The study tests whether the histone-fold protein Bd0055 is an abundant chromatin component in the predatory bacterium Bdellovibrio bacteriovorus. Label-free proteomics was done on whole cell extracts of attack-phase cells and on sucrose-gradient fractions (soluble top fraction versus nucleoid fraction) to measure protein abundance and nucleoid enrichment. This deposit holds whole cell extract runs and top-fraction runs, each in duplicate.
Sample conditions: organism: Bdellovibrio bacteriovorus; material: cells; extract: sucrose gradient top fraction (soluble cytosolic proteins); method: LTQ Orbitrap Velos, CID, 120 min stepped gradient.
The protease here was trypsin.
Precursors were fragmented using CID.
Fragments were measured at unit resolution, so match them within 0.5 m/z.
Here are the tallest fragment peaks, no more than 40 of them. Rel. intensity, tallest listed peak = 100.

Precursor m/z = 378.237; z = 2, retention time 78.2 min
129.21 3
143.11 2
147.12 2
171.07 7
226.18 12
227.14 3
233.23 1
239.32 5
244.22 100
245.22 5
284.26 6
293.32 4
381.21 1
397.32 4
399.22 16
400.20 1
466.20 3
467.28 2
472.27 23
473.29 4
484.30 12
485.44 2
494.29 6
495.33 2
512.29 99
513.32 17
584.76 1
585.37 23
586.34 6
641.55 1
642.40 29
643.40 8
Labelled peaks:
| m/z | ion |
|---|---|
| 147.12 | y1 +K |
| 244.22 | y2 +P |
| 472.27 | y4 +LD |
| 585.37 | y5 +L |
| 293.32 | y5(2+) |
| 642.40 | y6 +G |
| 171.07 | b2 +LG |
| 284.26 | b3 +L |
| 397.32 | b4 +L |
| 512.29 | b5 +D |
| 129.21 | y1-H2O |
| 226.18 | y2-H2O |
| 494.29 | b5-H2O |
| 143.11 | a2 |
| 484.30 | a5 |
| 473.29 | y4 iso1 |
| 513.32 | b5 iso1 |
| 586.34 | y5 iso1 |
| 643.40 | y6 iso1 |
Best hit: LGLLDPK (prob. 99%)
Mods: none | Theoretical neutral mass: 754.4589 Da | Matched intensity: 89% | Cleavages seen: 6 of 6 | Neutral mass: 754.459 Da | Order taken from the database: none